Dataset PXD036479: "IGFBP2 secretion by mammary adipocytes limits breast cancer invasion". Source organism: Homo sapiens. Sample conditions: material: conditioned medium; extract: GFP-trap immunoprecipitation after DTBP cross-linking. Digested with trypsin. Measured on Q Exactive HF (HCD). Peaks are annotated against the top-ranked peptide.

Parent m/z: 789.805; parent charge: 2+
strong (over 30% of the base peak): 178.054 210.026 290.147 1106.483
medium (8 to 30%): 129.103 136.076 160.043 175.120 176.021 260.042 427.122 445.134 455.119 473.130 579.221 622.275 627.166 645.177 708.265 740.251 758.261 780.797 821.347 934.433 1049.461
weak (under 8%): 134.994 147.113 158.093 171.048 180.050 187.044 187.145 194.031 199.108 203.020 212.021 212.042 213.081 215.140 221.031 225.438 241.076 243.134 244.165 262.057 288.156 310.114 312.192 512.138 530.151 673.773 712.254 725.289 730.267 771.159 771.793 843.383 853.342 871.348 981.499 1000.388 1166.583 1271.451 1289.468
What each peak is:
* 175.12 = y1
* 290.15 = y2
* 579.22 = y5
* 708.27 = y6
* 821.35 = y7
* 934.43 = y8
* 1049.46 = y9
* 1106.48 = y10
* 622.28 = y11^2
* 673.77 = y12^2
* 725.29 = y13^2
* 473.13 = b4
* 530.15 = b5
* 645.18 = b6
* 758.26 = b7
* 871.35 = b8
* 1000.39 = b9
* 1289.47 = b12
* 158.09 = y1-NH3
* 455.12 = b4-H2O
* 512.14 = b5-H2O
* 627.17 = b6-H2O
* 740.25 = b7-H2O
* 853.34 = b8-H2O
* 1271.45 = b12-H2O
* 445.13 = a4
* 730.27 = a7
* 780.80 = prec-H2O^2
* 213.08 = int. CH-CO
* 215.14 = int. LE-CO
* 241.08 = int. CH
* 243.13 = int. LE
* 310.11 = int. HGD
What it could be:
1. ECCHGDLLECADDR 99%
Modified residues: none | Molecular formula: C60H95N19O25S3 | Matched intensity: 57% | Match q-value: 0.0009 | Order not fixed by the main ion series: C10-D12